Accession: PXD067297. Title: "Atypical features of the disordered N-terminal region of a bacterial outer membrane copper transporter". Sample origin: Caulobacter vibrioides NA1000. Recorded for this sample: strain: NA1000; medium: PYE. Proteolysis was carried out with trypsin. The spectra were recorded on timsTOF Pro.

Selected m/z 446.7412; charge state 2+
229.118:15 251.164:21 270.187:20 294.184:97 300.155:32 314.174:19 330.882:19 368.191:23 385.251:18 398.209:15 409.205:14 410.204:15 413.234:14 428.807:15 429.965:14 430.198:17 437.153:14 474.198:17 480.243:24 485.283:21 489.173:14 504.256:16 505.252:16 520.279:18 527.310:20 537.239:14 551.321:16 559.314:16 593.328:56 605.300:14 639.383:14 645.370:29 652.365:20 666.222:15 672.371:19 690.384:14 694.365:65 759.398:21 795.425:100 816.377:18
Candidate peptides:
1. PTTLADFK: secure, 99%
Mass error: -2.6 ppm | Intensity explained: 43% | Backbone bonds with an ion: 6 of 7 | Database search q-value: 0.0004 | Source protein: Thiol:disulfide interchange protein tlpA (CCNA_02293, A0A0H3CAB2) | Residues: 83-90 | Protein's organism: Caulobacter vibrioides | Precursor neutral mass: 891.468 Da | Order not shown by the fragments: F7-K8
Identified fragments: [(294.18, "y2"), (300.16, "b3"), (398.21, "y7++"), (409.21, "y3"), (413.23, "b4"), (480.24, "y4"), (593.33, "y5"), (694.37, "y6"), (795.43, "y7")]